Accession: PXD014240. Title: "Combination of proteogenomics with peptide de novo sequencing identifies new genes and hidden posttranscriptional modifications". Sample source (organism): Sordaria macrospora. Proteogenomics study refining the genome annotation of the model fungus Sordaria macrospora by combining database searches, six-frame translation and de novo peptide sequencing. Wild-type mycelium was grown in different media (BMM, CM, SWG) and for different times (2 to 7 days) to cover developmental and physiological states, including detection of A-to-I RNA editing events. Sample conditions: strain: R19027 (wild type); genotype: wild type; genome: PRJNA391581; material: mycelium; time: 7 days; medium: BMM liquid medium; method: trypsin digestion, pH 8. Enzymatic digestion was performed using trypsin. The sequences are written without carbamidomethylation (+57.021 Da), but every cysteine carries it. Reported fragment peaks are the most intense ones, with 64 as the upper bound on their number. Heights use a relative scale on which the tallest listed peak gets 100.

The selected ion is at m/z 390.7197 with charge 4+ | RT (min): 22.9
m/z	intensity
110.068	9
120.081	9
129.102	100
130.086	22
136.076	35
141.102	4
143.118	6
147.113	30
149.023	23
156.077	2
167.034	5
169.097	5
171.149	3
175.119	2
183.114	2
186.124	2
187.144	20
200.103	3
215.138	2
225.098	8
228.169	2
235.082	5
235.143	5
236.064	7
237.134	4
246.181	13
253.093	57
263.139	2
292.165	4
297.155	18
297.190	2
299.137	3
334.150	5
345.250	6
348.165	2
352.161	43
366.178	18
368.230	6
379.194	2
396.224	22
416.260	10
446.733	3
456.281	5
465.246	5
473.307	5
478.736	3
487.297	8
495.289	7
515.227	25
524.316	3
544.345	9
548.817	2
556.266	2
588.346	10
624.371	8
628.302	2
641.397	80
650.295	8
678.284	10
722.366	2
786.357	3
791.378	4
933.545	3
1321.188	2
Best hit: LDHVYYKPAQVVK
Confidence in the match: very strong, 99%
Modified residues: none | Chemical formula: C74H114N18O19 | Monoisotopic mass: 1558.8508 Da | Matched intensity: 63% | Backbone bonds with an ion: 10 of 12 | Source protein: Eukaryotic translation initiation factor 3 subunit C (NIP1, A0A8S8ZJD4) | Order not shown by the fragments: L1-H3
Ions assigned:
129.102 y1-H2O+
130.086 y1-NH3+
136.076 immonium Y
147.113 y1+
228.169 y2-H2O+
246.181 y2+
297.155 int(PAQ)
297.190 int(KPA)
345.250 y3+
348.165 b3-H2O+
352.161 int(DHV)
366.178 b3+
396.224 int(PAQV)
456.281 y4-NH3+
465.246 b4+
473.307 y4+
495.289 int(PAQVV)
515.227 int(DHVY)
544.345 y5+
624.371 y6-NH3+
628.302 b5+
641.397 y6+
791.378 b6+